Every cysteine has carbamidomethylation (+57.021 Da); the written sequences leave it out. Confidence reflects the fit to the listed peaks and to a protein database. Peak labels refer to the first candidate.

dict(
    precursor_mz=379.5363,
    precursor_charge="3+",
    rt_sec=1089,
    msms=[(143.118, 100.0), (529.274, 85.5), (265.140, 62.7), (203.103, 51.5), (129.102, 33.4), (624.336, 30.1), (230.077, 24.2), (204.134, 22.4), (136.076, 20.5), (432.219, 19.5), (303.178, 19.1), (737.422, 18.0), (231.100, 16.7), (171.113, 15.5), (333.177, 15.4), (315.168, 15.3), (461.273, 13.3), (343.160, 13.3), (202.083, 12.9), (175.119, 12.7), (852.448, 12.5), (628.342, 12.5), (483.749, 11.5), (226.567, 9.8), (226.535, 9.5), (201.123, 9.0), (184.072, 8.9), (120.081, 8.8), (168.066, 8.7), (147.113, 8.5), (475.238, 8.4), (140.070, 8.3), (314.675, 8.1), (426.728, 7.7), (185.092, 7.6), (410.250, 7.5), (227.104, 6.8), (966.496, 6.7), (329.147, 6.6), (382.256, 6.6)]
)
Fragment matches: {"a2": 143.118, "y1-H2O": 129.102, "y5": 624.336, "y2": 204.134, "immonium Y": 136.076, "y6": 737.422, "b2": 171.113, "y3": 333.177, "y3-H2O": 315.168, "y4": 461.273, "int(NDL)": 343.160, "y7": 852.448, "y8^2+": 483.749, "y1": 147.113, "y8-NH3^2+": 475.238, "y7^2+": 426.728, "y8": 966.496, "int(VND)": 329.147}
Leading candidate: AVNDLYKEGK
Conf.: 99%
Modifications: none; Elemental formula: C50H81N13O17; Calculated monoisotopic mass: 1135.5873 Da; Precursor error: -0.2 ppm; Matched intensity: 46%; Observed mass: 1135.587 Da; Order taken from the database: A1-V2

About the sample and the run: Species: Fomitopsis pinicola. Cleaved with trypsin. Tandem mass spectra were obtained on Orbitrap Exploris 480.